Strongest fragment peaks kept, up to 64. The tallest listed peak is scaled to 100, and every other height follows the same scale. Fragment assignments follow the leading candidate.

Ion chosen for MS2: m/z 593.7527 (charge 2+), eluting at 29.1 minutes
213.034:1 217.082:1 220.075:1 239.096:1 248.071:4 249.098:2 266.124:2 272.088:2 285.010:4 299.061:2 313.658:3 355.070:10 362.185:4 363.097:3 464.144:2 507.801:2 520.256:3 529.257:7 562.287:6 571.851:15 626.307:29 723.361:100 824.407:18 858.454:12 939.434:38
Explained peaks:
529.26  y4
626.31  y5
313.66  y5^2
723.36  y6
362.19  y6^2
824.41  y7
939.43  y8
248.07  b2
363.10  b3
464.14  b4
220.08  a2
217.08  internal DT
Peptide matches:
1) SC[Carbamidomethyl]DTPPPC[Carbamidomethyl]PR (firm, 99%)
Mods: carbamidomethylation on C2 and carbamidomethylation on C8
Elemental formula: C47H75N15O17S2
Calculated mass: 1185.4907 Da
Source protein: Immunoglobulin heavy constant gamma 3 (IGHG3, P01860)
Taxon: Homo sapiens
Order not shown by the fragments: S1-C2, P7-R10

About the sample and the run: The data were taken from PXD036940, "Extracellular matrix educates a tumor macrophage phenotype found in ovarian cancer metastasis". Material from Homo sapiens was analysed. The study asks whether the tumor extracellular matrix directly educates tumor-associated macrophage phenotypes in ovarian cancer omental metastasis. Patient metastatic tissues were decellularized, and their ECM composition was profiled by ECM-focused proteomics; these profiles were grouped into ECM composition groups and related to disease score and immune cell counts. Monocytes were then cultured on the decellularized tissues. Sample conditions: clinical group: ovarian cancer metastasis; extract: ECM enrichment, urea solubilization, trypsin digest. Enzyme used for proteolysis: trypsin. The instrument was Q Exactive.